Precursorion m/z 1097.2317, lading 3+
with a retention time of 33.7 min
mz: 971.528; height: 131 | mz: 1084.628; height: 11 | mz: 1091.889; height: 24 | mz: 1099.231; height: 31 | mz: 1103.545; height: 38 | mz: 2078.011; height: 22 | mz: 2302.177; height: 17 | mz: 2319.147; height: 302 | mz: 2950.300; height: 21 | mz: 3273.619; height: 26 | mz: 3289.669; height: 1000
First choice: LSDPLPRPYPNDEAAAAANNGAIPPDLSLMAK
Chance of being right: 60%
Neutral mass: 3288.673 Da
Marked peaks:
971.528 y9
1084.628 y10
1103.545 b22^2+
2078.011 b20
2319.147 b23
3289.669 p

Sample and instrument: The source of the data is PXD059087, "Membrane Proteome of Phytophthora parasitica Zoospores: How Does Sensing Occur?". The material is from Phytophthora nicotianae. Recorded for this sample: material: zoospore flagella membrane fraction; time: zoospore stage; medium: V8 liquid medium, then 2% water agar for 7 days, zoospores released in water; extract: membrane-enriched (Mem-PER), SDS-PAGE gel band in-gel tryptic digest. Peptides were produced with trypsin as the protease. The data come from timsTOF Pro.